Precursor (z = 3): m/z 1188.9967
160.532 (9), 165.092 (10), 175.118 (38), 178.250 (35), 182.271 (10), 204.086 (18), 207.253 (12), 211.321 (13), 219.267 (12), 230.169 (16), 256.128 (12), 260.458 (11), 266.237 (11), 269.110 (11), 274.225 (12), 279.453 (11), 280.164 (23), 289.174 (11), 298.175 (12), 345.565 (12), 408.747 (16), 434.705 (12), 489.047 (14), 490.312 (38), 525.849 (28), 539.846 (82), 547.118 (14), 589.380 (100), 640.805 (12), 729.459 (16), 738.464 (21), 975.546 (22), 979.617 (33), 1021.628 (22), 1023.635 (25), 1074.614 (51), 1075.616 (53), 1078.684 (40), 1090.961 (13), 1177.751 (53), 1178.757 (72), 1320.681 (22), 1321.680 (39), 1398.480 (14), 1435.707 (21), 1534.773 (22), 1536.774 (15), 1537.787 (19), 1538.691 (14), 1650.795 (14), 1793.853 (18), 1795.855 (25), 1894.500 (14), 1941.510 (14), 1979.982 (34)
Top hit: [TMTpro]-K[TMTpro]QNVVPTVLALGSDVDMDVLTTLSLGDR
ID confidence: 90%
Modified residues: a TMTpro tag on the N-terminus and a TMTpro tag on K1
Elemental formula: C143[13C]14H268N36[15N]4O50S
Calculated monoisotopic mass: 3563.9730 Da
Precursor error: -1.3 ppm
Matched intensity: 53%
Cleavages seen: 10 of 27
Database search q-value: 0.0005
Taxon: Homo sapiens
Measured neutral mass: 3563.968 Da
Order taken from the database: K1-N3, P6-L11, G12-D14, M17-D18, L20-D27
Peak assignments: 175.118 y(1), 280.164 int. VPT-H2O, 298.175 int. VPT, 490.312 b(3)(2+), 539.846 b(4)(2+), 589.380 b(5)(2+), 975.546 y(9), 979.617 b(3), 1074.614 y(10), 1075.616 y(10)+i, 1078.684 b(4), 1177.751 b(5), 1178.757 b(5)+i, 1320.681 y(12), 1435.707 y(13), 1534.773 y(14), 1793.853 y(17)

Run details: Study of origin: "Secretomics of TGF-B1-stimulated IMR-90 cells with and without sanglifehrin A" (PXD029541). Derived from Homo sapiens. Conditions of this sample: strain: IMR-90; material: lung fibroblast culture supernatant (secretome); method: TMT multiplexed, Orbitrap Fusion Lumos; extract: tryptic peptides. Peptides were produced with trypsin as the protease.